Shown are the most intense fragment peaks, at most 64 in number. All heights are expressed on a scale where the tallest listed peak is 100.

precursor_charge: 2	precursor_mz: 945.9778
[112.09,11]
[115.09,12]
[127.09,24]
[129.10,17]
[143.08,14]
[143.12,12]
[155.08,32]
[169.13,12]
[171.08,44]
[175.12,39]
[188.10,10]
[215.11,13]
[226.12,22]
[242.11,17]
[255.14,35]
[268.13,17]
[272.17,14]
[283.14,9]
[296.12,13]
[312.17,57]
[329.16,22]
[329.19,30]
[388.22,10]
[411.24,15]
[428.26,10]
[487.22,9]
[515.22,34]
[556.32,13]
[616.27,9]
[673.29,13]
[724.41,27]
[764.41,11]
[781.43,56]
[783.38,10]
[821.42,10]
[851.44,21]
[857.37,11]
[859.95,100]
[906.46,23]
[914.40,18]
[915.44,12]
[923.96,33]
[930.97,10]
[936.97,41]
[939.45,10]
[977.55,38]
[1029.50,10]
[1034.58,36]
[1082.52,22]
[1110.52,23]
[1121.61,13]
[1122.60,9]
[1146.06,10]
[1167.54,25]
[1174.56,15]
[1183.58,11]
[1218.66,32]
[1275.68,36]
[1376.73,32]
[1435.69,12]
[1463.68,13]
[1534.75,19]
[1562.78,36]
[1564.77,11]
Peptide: GN(+0.98)RGETGPSGPVGPAGAVGPR
Reliability: confident, 99%
Monoisotopic mass: 1889.9344 Da
Precursor mass error: +3.5 ppm
Intensity explained: 71%
Bond coverage: 15 of 20
Protein: Collagen alpha-2(I) chain (COL1A2, P08123)
Observed mass: 1889.941 Da
Assigned peaks: {"112.09": "Imm-R-NH3", "127.09": "GP-CO internal", "155.08": "GP internal", "175.12": "y1", "226.12": "GPA internal", "242.11": "GPS internal", "255.14": "y2-NH3", "272.17": "y2", "283.14": "GPAG internal", "312.17": "y3-NH3", "329.16": "b3", "329.19": "y3", "411.24": "y4-NH3", "428.26": "y4", "487.22": "a5", "515.22": "b5", "556.32": "y6", "616.27": "b6", "673.29": "b7", "724.41": "y8", "764.41": "y9-NH3", "781.43": "y9", "851.44": "y19-NH3++", "857.37": "b9", "859.95": "y19++", "914.40": "b10", "936.97": "p-H2O++", "977.55": "y11", "1034.58": "y12", "1082.52": "a12", "1110.52": "b12", "1121.61": "y13", "1167.54": "b13", "1218.66": "y14", "1275.68": "y15", "1376.73": "y16", "1435.69": "a17", "1463.68": "b17"}

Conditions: The biological material was derived from Homo sapiens. Sample conditions: material: breast tumour tissue (FFPE) spiked with super-SILAC mix. Fragmentation = HCD.